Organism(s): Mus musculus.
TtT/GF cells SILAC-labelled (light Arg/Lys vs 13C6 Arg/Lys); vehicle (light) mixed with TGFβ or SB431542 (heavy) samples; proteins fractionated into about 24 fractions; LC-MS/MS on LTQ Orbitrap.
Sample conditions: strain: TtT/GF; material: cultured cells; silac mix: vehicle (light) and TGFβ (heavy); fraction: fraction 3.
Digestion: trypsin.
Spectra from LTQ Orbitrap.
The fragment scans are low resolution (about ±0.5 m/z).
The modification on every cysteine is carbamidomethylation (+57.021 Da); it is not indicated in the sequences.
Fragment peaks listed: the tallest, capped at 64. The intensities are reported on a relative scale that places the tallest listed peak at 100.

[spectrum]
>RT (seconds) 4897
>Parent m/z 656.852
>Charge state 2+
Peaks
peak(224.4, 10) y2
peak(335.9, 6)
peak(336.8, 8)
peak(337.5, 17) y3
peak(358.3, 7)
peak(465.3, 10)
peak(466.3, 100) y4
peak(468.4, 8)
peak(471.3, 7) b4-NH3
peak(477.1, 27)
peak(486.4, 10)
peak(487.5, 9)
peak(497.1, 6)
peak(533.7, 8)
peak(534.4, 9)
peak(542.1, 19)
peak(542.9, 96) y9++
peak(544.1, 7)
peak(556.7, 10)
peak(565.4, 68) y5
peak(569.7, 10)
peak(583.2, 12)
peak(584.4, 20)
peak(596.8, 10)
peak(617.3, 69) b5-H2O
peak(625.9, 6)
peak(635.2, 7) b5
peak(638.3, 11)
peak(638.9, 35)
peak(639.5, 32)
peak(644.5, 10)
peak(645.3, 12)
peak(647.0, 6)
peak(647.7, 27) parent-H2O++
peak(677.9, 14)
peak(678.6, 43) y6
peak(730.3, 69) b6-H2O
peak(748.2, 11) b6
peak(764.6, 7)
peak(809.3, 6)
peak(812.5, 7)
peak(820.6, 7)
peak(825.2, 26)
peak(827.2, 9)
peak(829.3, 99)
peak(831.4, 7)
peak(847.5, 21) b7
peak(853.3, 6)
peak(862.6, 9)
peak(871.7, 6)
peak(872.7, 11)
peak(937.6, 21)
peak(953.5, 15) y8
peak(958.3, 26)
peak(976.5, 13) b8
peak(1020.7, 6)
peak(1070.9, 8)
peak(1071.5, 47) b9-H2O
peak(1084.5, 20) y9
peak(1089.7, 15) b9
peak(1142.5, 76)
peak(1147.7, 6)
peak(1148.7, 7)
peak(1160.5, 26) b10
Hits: {"EVMQM[Oxidation]LVELAK[Label:13C(6)]": "fair", "EVM[Oxidation]QMLVELAK[Label:13C(6)]": "speculative"}
The doubt is over which residue is modified.
Observed mass: 1311.689 Da